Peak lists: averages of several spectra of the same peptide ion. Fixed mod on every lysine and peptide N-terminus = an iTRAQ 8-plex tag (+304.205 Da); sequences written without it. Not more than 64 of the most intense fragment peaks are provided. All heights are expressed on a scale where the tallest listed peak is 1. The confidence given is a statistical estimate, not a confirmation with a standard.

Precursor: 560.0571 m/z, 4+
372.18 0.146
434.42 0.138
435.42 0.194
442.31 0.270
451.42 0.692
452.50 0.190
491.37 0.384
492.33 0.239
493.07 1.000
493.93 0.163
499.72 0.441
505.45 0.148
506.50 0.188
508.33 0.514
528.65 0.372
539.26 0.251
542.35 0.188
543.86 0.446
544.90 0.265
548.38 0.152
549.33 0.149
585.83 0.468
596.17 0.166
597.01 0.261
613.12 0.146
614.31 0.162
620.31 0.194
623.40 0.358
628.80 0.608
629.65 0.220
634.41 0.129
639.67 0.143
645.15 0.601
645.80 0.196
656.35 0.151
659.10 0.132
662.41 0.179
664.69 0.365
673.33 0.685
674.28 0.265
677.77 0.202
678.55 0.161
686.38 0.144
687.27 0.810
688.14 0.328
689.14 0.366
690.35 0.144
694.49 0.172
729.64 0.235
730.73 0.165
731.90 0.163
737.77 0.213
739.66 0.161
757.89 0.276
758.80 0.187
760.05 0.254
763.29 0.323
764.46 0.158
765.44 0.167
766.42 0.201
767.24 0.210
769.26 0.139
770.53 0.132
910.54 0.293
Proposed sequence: EAEEFAEEDKK
Estimated confidence: 99%
PTMs: only the fixed ones; Monoisotopic mass: 2236.1991 Da; Share of listed intensity explained: 19%
Peak assignments:
m/z 451.42: y1
m/z 452.50: y1 isotope
m/z 491.37: b6^2
m/z 505.45: b2
m/z 628.80: y5^2
m/z 634.41: b3
m/z 664.69: y6^2
m/z 763.29: b4
m/z 764.46: b4 isotope
m/z 910.54: b5

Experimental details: Derived from Arabidopsis thaliana. Tandem mass spectra were obtained by CID. MS2 resolution: low (0.5 m/z tolerance).